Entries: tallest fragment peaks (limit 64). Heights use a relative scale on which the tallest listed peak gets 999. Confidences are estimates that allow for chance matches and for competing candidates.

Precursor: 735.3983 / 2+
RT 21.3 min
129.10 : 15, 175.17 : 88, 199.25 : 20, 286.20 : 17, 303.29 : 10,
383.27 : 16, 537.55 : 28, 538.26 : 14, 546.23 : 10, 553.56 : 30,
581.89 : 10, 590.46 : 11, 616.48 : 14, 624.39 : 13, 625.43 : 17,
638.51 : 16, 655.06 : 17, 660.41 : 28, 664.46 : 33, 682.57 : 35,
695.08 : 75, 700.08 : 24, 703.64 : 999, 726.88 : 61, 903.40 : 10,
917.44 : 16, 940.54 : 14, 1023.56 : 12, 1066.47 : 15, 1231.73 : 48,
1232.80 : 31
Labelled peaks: [(175.17, "y1"), (303.29, "y2"), (553.56, "y4"), (682.57, "y5"), (917.44, "b7"), (664.46, "y5-H2O"), (199.25, "a2")]
Top hit: LLRM[Oxidation]EEELHKR, probability 0.90
Modifications: oxidation on M4; Formula: C62H108N20O19S; Precursor mass error: +0.0 ppm; Cleavages seen: 4 of 10; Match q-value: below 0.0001; From protein: ATP-dependent Clp protease ATP-binding subunit ClpC1 (clpC1, A0R574); Protein positions: 507-517; Residues whose order the peaks leave open: L1-E6, L8-H9

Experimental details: Taxonomy: Mycolicibacterium smegmatis. Digestion was done with trypsin. Measured on Orbitrap Fusion. Expect fragment mass errors of up to 0.5 m/z.